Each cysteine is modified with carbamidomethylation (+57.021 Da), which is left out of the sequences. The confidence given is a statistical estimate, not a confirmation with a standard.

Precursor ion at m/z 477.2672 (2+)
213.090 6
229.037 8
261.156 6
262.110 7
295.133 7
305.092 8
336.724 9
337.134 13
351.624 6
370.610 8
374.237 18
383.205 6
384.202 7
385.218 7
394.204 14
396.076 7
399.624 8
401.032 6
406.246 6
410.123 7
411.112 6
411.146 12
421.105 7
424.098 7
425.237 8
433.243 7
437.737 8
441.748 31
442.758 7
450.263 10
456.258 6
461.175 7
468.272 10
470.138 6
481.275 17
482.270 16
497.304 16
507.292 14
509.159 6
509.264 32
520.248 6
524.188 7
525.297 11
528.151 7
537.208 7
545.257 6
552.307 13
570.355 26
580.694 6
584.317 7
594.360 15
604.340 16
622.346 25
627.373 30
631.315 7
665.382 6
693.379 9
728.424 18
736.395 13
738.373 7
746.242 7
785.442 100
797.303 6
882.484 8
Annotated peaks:
261.16: y_2
374.24: y_3
570.36: y_5
627.37: y_6
728.42: y_7
785.44: y_8
882.48: y_9
441.75: y_9^2
693.38: b_8
433.24: y_9-17^2
468.27: p-18^2
509.26: internal PGTGPV
Peptide call: APGTGPVINK 99%
PTMs: none | Elemental formula: C42H72N12O13 | Calculated monoisotopic mass: 952.5342 Da | Explained intensity: 39% | Cleavages seen: 7 of 9 | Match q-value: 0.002 | Neutral mass: 952.520 Da | Order not fixed by the main ion series: P6-V7, N9-K10

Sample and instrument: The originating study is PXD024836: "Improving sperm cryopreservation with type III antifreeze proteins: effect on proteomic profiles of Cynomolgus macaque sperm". Sample details: organism: Macaca fascicularis; material: sperm. The digesting enzyme was trypsin. These spectra were measured on timsTOF Pro.